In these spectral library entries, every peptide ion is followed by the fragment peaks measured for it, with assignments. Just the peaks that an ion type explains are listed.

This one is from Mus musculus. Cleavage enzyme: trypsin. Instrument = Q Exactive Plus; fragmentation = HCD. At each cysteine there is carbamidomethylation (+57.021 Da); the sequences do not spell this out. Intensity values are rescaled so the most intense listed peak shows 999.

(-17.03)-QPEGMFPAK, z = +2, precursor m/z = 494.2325
70.066 687 imm. P
84.045 297 a1
84.081 342 imm. K-NH3
101.071 98 imm. Q
102.055 410 imm. E
104.053 220 imm. M
120.081 541 imm. F
129.102 522 y1-H2O
130.086 322 y1-NH3
147.113 473 y1
169.097 96 internal PA
181.097 394 a2
187.071 360 internal EG
209.091 555 b2
218.150 228 y2
315.202 999 y3
338.134 248 b3
395.155 569 b4
462.270 511 y4
650.331 159 y6
761.360 124 y7-H2O
779.371 81 y7
How sure: very high, 99%

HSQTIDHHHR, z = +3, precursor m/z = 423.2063
110.072 999 imm. H
175.119 228 y1
197.103 31 a2
216.099 29 internal SQ
225.098 100 b2
275.125 32 internal HH
312.178 176 y2
449.236 133 y3
586.297 51 y4
682.317 41 b6
701.323 30 y5
How sure: very high, 99%

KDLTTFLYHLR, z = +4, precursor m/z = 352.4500
110.072 271 imm. H
120.081 999 imm. F
136.076 430 imm. Y
175.119 319 y1
213.135 98 y3^2
221.128 304 internal TF-CO
226.119 116 b2-H2O
227.103 151 b2-NH3
233.164 233 internal FL-CO
244.129 160 b2
249.123 107 internal TF
261.158 77 internal FL
288.203 392 y2
294.666 57 y4^2
301.130 105 internal YH
339.203 86 b3-H2O
357.212 191 b3
408.236 57 y3-NH3
414.214 75 internal LYH
425.262 487 y3
440.249 155 b4-H2O
458.261 51 b4
588.325 737 y4
701.408 317 y5
How sure: very high, 99%